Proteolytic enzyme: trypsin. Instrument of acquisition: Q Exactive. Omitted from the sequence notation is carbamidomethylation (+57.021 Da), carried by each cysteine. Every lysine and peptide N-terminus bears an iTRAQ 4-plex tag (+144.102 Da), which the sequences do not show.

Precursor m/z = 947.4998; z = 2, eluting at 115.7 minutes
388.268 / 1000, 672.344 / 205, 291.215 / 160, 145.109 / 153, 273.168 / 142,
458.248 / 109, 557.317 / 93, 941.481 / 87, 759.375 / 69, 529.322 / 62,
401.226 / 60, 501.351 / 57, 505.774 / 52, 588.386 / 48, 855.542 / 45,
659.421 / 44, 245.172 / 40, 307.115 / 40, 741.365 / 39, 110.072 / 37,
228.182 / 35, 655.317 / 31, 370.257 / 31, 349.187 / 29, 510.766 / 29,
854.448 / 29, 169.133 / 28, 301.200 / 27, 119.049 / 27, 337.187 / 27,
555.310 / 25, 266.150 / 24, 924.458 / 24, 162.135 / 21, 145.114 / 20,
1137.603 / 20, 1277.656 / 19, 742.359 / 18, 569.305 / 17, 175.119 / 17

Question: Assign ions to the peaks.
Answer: tag ion (145.11); a1 (245.17); b1 (273.17); y1 (291.22); y2-H2O (370.26); y2 (388.27); b2 (401.23); b3 (458.25); y3 (501.35); a4 (529.32); b4 (557.32); y4 (588.39); b5-NH3 (655.32); y5 (659.42); b5 (672.34); b6-H2O (741.37); b6 (759.38); b7-H2O (854.45); y7 (855.54); b8-H3PO4 (941.48); b10-H3PO4 (1137.60)

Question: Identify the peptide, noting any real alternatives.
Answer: QQGVDSLS(+79.97)PVASLPK, secure

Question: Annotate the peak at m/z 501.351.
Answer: The peak at m/z 501.351 is the ion y3, which here means the last 3 residues (LPK), charge 1+.

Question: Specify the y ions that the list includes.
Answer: y1, y2, y3, y4, y5 and y7.